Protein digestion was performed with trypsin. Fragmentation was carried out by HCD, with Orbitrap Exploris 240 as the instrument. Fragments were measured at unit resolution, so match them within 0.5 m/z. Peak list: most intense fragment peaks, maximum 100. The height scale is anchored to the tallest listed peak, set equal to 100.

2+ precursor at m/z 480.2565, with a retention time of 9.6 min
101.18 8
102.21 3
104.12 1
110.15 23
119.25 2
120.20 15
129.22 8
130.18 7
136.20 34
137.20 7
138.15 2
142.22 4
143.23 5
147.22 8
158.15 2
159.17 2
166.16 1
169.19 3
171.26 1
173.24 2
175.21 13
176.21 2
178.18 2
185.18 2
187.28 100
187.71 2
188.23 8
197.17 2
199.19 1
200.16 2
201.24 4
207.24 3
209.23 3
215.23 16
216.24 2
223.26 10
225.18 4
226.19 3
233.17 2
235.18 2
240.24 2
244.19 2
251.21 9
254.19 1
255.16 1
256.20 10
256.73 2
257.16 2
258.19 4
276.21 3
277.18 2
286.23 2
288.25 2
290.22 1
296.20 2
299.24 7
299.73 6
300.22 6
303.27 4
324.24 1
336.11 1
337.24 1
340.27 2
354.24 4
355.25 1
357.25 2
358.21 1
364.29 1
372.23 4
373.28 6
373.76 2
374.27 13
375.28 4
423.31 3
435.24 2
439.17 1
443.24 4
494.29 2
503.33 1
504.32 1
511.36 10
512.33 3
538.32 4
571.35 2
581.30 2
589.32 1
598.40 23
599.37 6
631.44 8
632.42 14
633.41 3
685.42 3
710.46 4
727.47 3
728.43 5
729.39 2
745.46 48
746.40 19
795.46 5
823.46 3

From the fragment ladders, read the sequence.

The uncharged mass of the precursor at m/z 480.2565 (2+) is 958.498 Da.

Beginning at water plus a proton (19.018), read the y ions from the C-terminus:
y1 175.21: +156.19 = R
y2 303.27: +128.06 = K/Q
y3 374.27: +71.00 = A
y4 511.36: +137.09 = H
y5 598.40: +87.04 = S
y6 745.46: +147.06 = F
MH+ - last y ion: 214.05 = a mass that would fit D + V, or L/I + T

Sequence with mass gaps: [214.05 Da]FSHA(K/Q)R.

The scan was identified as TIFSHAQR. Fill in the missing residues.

214.05: TI, 214.132 by calculation
The whole peptide comes to 958.498 Da, against 958.498 measured.

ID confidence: 0.99
Interpreted peaks:
187.28,a2
745.46,y6
110.15,H immonium
598.40,y5
746.40,y6 iso1
215.23,b2
120.20,F immonium
374.27,y3
175.21,y1
511.36,y4
256.20,y4^2
599.37,y5 iso1
373.28,y6^2
728.43,y6-17
375.28,y3 iso1
303.27,y2
512.33,y4 iso1
727.47,y6-18
158.15,y1-17
494.29,y4-17
729.39,y6-17 iso1